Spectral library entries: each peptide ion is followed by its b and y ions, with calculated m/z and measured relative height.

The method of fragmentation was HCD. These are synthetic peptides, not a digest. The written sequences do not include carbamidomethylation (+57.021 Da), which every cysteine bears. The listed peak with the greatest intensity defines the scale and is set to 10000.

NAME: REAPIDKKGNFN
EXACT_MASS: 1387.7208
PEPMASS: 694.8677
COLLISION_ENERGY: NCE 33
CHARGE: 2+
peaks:
133.061(875) y1
280.129(1523) y2
286.151(909) b2
357.188(1948) b3
394.172(187) y3
451.194(438) y4
469.775(2275) b8 2+
498.285(1604) b9 2+
555.307(2981) b10 2+
567.325(2412) b5
579.289(2102) y5
628.841(9800) b11 2+
682.352(10000) b6
707.383(3101) y6
810.447(3130) b7
822.410(581) y7
938.542(2949) b8
995.563(712) b9
1032.547(611) y9
1103.584(237) y10
1109.606(411) b10
1232.627(202) y11

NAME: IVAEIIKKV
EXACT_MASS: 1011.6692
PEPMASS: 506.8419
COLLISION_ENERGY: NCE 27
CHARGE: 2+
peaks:
118.086(966) y1
213.160(4087) b2
246.181(872) y2
284.197(623) b3
374.276(665) y3
400.766(2235) y7 2+
413.239(1207) b4
450.300(1639) y8 2+
487.360(716) y4
526.324(836) b5
600.444(909) y5
639.408(271) b6
729.487(1039) y6
800.524(10000) y7
899.592(1774) y8

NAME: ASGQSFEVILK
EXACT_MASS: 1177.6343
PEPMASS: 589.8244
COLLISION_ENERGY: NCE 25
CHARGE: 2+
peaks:
147.113(2507) y1
159.076(4919) b2
216.098(311) b3
260.197(3259) y2
344.156(2415) b4
373.281(2255) y3
374.734(89) y6 2+
418.250(78) y7 2+
431.188(773) b5
472.349(1464) y4
482.279(1323) y8 2+
510.790(1188) y9 2+
554.306(1881) y10 2+
578.257(216) b6
601.392(2142) y5
707.299(185) b7
748.460(3599) y6
806.368(404) b8
835.492(10000) y7
919.452(451) b9
963.551(761) y8
1020.572(3535) y9
1032.536(233) b10
1107.604(364) y10

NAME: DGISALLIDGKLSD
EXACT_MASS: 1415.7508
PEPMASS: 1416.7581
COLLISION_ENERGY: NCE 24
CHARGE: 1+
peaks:
519.277(2336) y5
557.293(1018) b6
634.304(2642) y6
670.377(3911) b7
747.388(1716) y7
783.461(3777) b8
860.472(1486) y8
898.488(2211) b9
955.509(1078) b10
973.556(512) y9
1044.594(610) y10
1083.604(3938) b11
1131.626(629) y11
1196.688(10000) b12
1283.721(4690) b13
1301.731(3657) y13

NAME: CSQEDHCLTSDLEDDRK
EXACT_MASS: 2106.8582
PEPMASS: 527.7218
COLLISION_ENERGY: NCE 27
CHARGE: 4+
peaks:
147.113(1718) y1
152.111(3174) y2 2+
209.624(1102) y3 2+
248.070(2969) b2
267.138(3394) y4 2+
331.659(930) y5 2+
379.132(981) b6 2+
388.201(8359) y6 2+
459.147(1454) b7 2+
489.230(2664) y8 2+
496.896(4106) y12 3+
533.268(8740) y4
535.239(5005) y13 3+
539.754(3569) y9 2+
566.213(3074) b9 2+
578.253(5796) y14 3+
596.296(2749) y10 2+
620.939(5864) y15 3+
649.950(10000) y16 3+
662.310(8022) y5
667.243(8960) b11 2+
676.312(5503) y11 2+
890.421(1133) y7

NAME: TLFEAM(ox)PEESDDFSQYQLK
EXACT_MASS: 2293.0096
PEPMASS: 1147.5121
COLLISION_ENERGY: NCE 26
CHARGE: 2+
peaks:
215.139(1027) b2
260.197(859) y2
388.255(1152) y3
491.250(2189) b4
551.319(2074) y4
562.287(3394) b5
709.323(9785) b6
766.409(1089) y6
793.354(2406) y13 2+
866.872(1276) y14 2+
913.478(1049) y7
935.418(881) b8
1028.505(959) y8
1040.446(4312) y17 2+
1064.460(724) b9
1143.532(2305) y9
1230.564(3198) y10
1359.606(997) y11
1585.702(10000) y13
1732.737(897) y14